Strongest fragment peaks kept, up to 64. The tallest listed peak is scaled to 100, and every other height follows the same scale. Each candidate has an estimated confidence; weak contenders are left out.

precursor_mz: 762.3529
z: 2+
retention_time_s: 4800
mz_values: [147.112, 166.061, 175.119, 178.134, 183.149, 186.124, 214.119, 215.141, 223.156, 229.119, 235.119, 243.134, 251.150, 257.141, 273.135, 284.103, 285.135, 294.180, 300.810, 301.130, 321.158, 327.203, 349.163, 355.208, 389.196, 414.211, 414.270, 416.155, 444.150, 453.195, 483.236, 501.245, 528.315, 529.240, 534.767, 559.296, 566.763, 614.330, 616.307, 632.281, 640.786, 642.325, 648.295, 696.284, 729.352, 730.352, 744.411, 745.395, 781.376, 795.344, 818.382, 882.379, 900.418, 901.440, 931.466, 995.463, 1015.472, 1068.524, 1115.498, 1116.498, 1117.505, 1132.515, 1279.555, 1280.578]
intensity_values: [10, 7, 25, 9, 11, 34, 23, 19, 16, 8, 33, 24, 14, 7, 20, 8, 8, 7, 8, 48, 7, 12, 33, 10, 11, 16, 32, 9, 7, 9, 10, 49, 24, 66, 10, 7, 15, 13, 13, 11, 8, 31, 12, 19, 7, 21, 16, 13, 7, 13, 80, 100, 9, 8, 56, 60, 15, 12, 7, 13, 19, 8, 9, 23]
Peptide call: LDYHISVQDM(ox)MR (55%); or LDYHISVQDMM(ox)R (40%)
Interpreted peaks (first sequence): y1 175.119, y3 453.195, y5 696.284, y6 795.344, y7 882.379, y8 995.463, y9 1132.515, y9++ 566.763, y10++ 648.295, b2 229.119, b4 529.240, b5 642.325, b6 729.352, y3-CH4SO 389.196, y5-CH4SO 632.281, y7-CH4SO 818.382, y8-CH4SO 931.466, y9-CH4SO 1068.524, y9-NH3 1115.498, y9-CH4SO++ 534.767, a4 501.245, a5 614.330, prec-CH4SO++ 730.352, internal YHI 414.211, internal DYH 416.155

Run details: Derived from Rattus norvegicus. Experimental condition: strain: Sprague-Dawley; material: liver; treatment: none (standard diet alone); dose: 0 mg/kg body weight; medium: standard diet; time: 12 weeks. Digestion enzyme: trypsin. The peptide ions were fragmented by HCD; the mass spectrometer was Q Exactive.